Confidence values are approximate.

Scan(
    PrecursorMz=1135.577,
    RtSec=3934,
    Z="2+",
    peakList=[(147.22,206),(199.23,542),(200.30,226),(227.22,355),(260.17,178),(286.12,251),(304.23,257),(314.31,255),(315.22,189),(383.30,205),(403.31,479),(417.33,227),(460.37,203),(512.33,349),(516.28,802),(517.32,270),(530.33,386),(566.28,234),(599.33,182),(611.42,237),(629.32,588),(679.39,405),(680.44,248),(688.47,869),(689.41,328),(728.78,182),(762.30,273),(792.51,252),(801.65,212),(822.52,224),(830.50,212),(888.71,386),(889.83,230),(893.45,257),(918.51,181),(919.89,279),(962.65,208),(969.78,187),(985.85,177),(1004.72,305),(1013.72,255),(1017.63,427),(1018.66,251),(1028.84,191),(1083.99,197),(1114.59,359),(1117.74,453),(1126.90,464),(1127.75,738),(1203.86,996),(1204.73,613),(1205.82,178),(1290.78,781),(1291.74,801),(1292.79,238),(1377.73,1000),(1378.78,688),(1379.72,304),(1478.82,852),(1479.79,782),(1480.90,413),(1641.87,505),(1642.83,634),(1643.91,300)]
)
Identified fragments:
y1 147.22
a2 199.23
b2 227.22
y2 260.17
b3 314.31
b4-H2O 383.30
y4 460.37
b5-H2O 512.33
b5 530.33
b6-H2O 611.42
b6 629.32
y7 688.47
y7 13C 689.41
b7 792.51
y8 801.65
y9 888.71
y9 13C 889.83
b8 893.45
b9-H2O 962.65
y20-H2O++ 1013.72
y10 1017.63
y10 13C 1018.66
parent-H2O++ 1126.90
y12 1203.86
y12 13C 1204.73
y13 1290.78
y14 1377.73
y14 13C 1378.78
y15 1478.82
y15 13C 1479.79
y16 1641.87
y16 13C 1642.83
Proposed peptide: IISSEVYTSSGEESLGGNSLLK, 0.99
Formula: C97H160N24O38
Calculated mass: 2269.1325 Da
Share of listed intensity explained: 59%
Bonds covered: 15 of 21
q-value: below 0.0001
Residues whose order the peaks leave open: S4-E5, G11-E12, G16-N18, S19-L20

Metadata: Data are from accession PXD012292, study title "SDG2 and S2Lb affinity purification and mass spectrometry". Material from Arabidopsis thaliana was analysed. Sample details: material: seedlings; time: 10 days old. Protein cleavage by trypsin. Data were collected on Orbitrap Fusion. MS2 resolution: low (0.5 m/z tolerance).